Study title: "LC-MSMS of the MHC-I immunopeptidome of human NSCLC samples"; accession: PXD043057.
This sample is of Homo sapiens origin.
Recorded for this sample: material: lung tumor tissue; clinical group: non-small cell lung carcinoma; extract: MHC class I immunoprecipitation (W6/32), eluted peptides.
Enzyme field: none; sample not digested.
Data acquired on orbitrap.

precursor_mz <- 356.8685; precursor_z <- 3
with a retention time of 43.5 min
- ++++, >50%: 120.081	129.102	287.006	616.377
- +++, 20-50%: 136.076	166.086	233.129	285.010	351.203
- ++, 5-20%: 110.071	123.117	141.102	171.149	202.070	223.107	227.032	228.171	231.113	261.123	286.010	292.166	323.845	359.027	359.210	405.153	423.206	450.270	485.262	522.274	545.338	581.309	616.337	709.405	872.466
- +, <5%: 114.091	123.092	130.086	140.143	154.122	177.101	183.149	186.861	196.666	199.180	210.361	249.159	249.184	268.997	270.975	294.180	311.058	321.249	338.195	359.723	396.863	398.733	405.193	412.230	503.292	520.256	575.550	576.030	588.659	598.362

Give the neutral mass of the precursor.
Using (m/z − 1.00728) × 3, the mass is 1067.584 Da.

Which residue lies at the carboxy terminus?
Phenylalanine (F)

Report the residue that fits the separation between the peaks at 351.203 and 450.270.
The interval measures 99.067 and matches valine (V), residue mass 99.068.

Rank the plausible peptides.
VPYKMVKGF, 99%

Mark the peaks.
Imm-F at 120.081, Imm-Y at 136.076, y1+ at 166.086, y2+ at 223.107, y8+++ at 323.845, y3+ at 351.203, internal-KMV at 359.210, internal-YKM at 423.206, y4+ at 450.270, y8++ at 485.262, internal-PYKM at 520.256, internal-YKMV at 522.274, y5+ at 581.309, y6+ at 709.405, y7+ at 872.466